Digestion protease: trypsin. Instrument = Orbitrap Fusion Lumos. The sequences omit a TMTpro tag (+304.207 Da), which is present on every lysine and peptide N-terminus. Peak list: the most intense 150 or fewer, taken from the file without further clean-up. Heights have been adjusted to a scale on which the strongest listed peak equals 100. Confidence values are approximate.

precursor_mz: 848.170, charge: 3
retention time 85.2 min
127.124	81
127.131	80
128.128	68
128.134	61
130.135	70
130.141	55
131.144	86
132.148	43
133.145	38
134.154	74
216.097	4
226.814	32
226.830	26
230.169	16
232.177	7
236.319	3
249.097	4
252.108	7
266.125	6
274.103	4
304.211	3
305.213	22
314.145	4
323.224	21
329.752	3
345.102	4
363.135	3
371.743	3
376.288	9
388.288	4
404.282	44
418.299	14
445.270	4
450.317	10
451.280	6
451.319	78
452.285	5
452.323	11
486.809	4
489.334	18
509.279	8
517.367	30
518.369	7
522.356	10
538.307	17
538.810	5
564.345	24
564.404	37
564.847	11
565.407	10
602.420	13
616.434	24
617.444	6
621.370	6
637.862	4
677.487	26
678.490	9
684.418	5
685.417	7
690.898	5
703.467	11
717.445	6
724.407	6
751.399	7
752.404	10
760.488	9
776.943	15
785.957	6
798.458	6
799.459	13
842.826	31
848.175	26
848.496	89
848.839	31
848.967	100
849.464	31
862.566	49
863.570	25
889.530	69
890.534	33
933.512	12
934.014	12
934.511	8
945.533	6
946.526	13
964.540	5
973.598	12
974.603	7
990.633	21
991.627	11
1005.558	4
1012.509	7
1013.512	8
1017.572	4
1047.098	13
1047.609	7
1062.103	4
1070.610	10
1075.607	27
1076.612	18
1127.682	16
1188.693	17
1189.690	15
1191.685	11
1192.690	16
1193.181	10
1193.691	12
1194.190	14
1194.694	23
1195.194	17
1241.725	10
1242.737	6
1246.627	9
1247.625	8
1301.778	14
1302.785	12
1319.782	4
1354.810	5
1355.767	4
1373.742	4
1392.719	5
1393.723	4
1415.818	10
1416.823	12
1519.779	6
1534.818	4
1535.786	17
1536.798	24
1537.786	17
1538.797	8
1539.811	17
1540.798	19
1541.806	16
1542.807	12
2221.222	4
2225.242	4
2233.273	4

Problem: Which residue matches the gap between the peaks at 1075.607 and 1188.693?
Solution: The spacing comes out at 113.086. That corresponds to leucine or isoleucine (L/I), residue mass 113.084.

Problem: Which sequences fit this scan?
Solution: VIVSGEWLLNHQGQLIK
Conf.: 99%

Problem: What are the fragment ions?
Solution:
451.319 y1
564.404 y2
677.487 y3
862.566 y5
990.633 y6
1127.682 y7
564.345 y7 2+
1241.725 y8
621.370 y8 2+
1354.810 y9
404.282 b1
517.367 b2
616.434 b3
703.467 b4
760.488 b5
889.530 b6
1075.607 b7
1188.693 b8
1301.778 b9
1415.818 b10
776.943 b11 2+
933.512 b14 2+
973.598 y6-NH3
376.288 a1
1047.609 a7
848.175 precursor 3+
252.108 internal-NH
266.125 internal-HQ
274.103 internal-SGE
314.145 internal-QGQ
305.213 cleaved tag
127.124 reporter ion
127.131 reporter ion
128.128 reporter ion
128.134 reporter ion
130.135 reporter ion
130.141 reporter ion
131.144 reporter ion
132.148 reporter ion
133.145 reporter ion
134.154 reporter ion
452.323 y1 13C
518.369 b2 13C
564.847 y7 2+ 13C
565.407 y2 13C
678.490 y3 13C
863.570 y5 13C
890.534 b6 13C
934.014 b14 2+ 13C
934.511 b14 2+ 13C2
974.603 y6-NH3 13C
1076.612 b7 13C
1189.690 b8 13C
1242.737 y8 13C
1302.785 b9 13C
1416.823 b10 13C

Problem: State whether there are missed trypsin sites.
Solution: None present.

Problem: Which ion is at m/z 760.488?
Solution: m/z 760.488 is assigned as b5, that is, the first 5 residues (VIVSG), charge 1+.